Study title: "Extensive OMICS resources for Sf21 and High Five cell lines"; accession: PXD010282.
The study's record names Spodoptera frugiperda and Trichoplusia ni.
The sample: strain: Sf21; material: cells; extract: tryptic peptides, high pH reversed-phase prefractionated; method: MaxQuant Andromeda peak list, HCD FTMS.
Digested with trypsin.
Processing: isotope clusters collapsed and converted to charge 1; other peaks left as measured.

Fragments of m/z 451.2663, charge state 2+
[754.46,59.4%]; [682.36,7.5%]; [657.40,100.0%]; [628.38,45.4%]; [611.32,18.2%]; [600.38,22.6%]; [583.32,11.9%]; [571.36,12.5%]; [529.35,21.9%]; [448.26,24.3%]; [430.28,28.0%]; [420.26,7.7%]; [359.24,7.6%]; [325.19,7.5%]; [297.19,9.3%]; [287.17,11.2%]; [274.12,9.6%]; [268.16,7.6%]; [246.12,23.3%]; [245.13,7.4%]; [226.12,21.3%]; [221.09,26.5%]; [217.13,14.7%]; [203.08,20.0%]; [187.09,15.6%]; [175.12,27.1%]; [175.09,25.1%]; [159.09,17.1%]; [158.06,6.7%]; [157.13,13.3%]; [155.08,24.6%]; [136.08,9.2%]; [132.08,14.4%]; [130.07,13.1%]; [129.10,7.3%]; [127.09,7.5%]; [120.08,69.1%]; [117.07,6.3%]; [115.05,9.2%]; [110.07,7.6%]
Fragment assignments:
175.12  y1 +R
359.24  y3 +AL
430.28  y4 +A
529.35  y5 +V
600.38  y6 +A
657.40  y7 +G
754.46  y8 +P
245.13  b2 +FP
217.13  a2
127.09  int(PG-CO)
155.08  int(PG)
226.12  int(PGA)
325.19  int(PGAV)
120.08  immonium F
Interpretation: FPGAVAALR [99%]
Monoisotopic mass: 900.5181 Da | Precursor mass error: -0.1 ppm | Bond coverage: 7 of 8 | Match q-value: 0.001 | From protein: NBAS subunit of NRZ tethering complex isoform X2 (LOC118281808, A0A9R0EYA9) | Protein positions: 210-218 | Measured neutral mass: 900.518 Da